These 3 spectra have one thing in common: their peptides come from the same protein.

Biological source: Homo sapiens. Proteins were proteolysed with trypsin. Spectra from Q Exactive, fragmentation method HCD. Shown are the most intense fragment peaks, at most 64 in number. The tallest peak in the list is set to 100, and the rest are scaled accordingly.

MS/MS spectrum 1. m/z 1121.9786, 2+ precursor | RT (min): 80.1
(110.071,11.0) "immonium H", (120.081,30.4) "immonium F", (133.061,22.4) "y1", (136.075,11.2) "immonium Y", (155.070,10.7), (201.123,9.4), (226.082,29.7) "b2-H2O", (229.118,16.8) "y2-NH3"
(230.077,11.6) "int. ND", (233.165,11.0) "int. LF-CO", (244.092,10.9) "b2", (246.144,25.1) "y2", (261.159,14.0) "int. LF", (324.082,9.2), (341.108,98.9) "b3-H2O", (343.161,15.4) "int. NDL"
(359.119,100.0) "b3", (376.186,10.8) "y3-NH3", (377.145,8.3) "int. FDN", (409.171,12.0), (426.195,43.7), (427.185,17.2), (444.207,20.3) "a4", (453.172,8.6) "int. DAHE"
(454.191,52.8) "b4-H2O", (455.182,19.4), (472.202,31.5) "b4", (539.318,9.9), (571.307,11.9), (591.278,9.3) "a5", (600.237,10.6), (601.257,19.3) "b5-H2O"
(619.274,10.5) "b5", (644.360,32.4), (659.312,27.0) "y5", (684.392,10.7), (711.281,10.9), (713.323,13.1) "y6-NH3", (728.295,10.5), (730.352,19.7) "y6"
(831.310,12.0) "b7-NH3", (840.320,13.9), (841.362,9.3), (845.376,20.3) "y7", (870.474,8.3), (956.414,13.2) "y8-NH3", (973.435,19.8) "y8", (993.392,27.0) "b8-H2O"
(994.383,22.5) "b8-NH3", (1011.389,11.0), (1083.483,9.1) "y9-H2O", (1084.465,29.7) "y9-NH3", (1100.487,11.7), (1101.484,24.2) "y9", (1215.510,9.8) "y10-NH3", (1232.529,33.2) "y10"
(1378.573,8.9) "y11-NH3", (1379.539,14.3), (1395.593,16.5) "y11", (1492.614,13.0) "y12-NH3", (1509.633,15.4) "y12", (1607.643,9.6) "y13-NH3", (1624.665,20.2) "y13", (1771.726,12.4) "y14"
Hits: {"ENDLFDNYMQQDAHEFLN": 0.99}

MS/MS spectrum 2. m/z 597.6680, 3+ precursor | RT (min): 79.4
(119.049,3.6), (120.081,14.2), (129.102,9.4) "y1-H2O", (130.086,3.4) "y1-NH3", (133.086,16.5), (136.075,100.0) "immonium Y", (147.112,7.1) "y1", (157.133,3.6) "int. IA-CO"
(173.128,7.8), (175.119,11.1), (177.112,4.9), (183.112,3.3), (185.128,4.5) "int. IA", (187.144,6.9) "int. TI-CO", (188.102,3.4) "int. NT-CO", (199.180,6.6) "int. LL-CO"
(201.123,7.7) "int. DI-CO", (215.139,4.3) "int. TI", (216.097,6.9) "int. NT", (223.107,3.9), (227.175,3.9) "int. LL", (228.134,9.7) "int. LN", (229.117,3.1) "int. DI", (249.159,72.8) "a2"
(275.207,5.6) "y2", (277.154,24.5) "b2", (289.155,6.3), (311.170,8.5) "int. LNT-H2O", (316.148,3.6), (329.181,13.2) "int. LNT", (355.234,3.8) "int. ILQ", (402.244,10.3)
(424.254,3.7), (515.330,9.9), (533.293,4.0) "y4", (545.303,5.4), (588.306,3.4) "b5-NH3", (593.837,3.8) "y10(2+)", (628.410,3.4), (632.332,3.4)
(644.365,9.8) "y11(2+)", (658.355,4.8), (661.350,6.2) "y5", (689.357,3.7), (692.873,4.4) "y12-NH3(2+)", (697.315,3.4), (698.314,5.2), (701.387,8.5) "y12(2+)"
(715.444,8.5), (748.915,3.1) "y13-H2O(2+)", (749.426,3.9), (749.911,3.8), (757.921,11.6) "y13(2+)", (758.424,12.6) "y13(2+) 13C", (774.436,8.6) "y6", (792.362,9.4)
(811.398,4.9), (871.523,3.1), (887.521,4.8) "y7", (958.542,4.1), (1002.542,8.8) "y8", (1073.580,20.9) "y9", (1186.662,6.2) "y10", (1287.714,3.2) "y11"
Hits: {"YLLNTIADILQEEKK": 0.99}

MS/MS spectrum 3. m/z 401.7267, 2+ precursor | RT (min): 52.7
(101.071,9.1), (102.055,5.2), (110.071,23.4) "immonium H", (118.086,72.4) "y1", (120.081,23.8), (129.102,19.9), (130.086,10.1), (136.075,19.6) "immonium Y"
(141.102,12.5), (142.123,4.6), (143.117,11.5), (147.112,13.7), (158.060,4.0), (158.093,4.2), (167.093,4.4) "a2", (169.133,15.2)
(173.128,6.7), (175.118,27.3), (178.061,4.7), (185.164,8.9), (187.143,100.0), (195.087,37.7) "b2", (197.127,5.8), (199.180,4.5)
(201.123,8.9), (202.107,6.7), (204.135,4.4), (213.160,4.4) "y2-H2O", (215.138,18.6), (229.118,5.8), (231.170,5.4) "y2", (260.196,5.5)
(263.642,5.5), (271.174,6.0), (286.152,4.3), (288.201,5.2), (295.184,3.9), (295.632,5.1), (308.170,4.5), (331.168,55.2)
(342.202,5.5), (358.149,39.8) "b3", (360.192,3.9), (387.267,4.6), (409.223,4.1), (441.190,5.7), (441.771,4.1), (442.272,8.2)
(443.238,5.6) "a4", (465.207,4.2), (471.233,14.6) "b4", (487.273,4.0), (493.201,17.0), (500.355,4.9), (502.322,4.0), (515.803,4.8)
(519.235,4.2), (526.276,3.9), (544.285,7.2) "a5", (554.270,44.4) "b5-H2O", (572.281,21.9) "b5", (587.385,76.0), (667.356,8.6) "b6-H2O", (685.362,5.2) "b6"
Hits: {"GHYITIV": 0.95}

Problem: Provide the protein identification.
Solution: Ubiquitin carboxyl-terminal hydrolase 46 (USP46, P62068).

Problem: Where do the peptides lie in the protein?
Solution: ENDLFDNYMQQDAHEFLN (109-126), YLLNTIADILQEEKK (127-141), GHYITIV (312-318).

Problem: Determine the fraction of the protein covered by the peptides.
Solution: 40 of 366 amino acid residues (11%).